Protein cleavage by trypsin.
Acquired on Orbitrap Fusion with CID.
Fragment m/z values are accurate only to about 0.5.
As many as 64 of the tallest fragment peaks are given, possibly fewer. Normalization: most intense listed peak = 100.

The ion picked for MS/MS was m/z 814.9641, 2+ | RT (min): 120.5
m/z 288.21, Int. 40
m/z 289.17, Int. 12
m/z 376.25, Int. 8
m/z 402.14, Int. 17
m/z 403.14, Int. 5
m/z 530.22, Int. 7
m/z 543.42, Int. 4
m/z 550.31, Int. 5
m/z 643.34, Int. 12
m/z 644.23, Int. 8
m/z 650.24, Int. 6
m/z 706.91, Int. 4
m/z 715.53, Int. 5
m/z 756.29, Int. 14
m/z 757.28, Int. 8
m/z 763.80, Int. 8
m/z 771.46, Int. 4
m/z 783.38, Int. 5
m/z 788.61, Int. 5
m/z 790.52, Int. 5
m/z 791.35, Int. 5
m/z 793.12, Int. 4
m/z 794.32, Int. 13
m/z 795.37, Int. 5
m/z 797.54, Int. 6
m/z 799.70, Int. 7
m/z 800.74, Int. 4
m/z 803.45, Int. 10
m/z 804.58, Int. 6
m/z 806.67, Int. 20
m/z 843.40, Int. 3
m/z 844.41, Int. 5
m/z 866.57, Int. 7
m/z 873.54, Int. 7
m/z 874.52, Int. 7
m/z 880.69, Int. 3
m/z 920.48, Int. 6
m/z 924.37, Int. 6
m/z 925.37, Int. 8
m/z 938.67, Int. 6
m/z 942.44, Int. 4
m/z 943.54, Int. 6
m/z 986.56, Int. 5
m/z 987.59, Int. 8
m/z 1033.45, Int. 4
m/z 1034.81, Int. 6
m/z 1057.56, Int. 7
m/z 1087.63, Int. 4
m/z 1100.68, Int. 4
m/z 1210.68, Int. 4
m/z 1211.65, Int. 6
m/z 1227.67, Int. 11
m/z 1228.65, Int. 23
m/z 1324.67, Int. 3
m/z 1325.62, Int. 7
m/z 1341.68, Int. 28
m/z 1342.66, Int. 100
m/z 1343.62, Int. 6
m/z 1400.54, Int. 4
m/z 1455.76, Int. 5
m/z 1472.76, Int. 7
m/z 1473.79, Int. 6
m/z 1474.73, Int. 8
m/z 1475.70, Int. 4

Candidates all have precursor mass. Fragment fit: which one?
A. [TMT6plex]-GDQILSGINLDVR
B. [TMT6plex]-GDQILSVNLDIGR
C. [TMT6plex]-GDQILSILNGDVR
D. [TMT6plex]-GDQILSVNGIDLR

D = [TMT6plex]-GDQILSVNGIDLR. Matches among the b and y ions: 10 for A, 11 for B, 10 for C and 13 for D.

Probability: 0.99
Ions assigned: {"288.21": "y(2)", "402.14": "b(2)", "403.14": "y(3)", "530.22": "b(3)", "550.31": "y(10)++", "643.34": "b(4)", "756.29": "b(5)", "757.28": "b(5) 13C", "806.67": "prec-NH3++", "843.40": "b(6)", "873.54": "y(8)", "925.37": "b(7)-NH3", "942.44": "b(7)", "986.56": "y(9)", "1210.68": "y(11)-NH3", "1227.67": "y(11)", "1325.62": "y(12)-NH3", "1341.68": "b(11)", "1342.66": "y(12)", "1343.62": "y(12) 13C"}